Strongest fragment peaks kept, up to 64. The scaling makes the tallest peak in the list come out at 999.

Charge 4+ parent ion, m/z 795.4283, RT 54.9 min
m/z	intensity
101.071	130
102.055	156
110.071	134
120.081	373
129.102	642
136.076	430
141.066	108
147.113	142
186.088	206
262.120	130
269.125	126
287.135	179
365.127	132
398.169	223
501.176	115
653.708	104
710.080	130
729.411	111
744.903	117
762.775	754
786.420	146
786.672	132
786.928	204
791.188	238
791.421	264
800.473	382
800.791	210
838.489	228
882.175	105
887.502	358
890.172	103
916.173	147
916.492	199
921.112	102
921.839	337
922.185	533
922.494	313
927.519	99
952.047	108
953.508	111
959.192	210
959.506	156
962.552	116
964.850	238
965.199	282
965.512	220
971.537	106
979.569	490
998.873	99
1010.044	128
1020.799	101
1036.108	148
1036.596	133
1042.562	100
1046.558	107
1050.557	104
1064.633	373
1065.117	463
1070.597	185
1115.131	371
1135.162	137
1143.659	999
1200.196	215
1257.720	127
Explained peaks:
102.055: Imm-E
120.081: Imm-F
129.102: y1-H2O
147.113: y1
186.088: b3
262.120: internal-FN
269.125: b4-H2O
287.135: b4
365.127: internal-CFN
398.169: b5-H2O
501.176: b6-H2O
710.080: y20(3+)
762.775: y22(3+)
800.473: y23(3+)
838.489: y24(3+)
887.502: y25(3+)
921.839: y26(3+)
964.850: y27(3+)
979.569: y18(2+)
1036.108: y19(2+)
1064.633: y20(2+)
1115.131: y21(2+)
1143.659: y22(2+)
1200.196: y23(2+)
First choice: GGATECFNLGTGLGLSVREILETAEKVTGKK, probability 0.90
PTMs: none
Explained intensity: 52%
Bond coverage: 12 of 30
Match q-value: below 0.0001
Protein: UDP-glucose 4-epimerase (Amuc_1125, B2UR66)
Location: 244-274
Stretches of unproven order: G1-A3, G14-K30

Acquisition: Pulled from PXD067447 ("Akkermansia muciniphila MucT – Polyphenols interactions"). The sample comes from Akkermansia muciniphila ATCC BAA-835. The digesting enzyme was trypsin. Measured on Orbitrap Exploris 480 (HCD).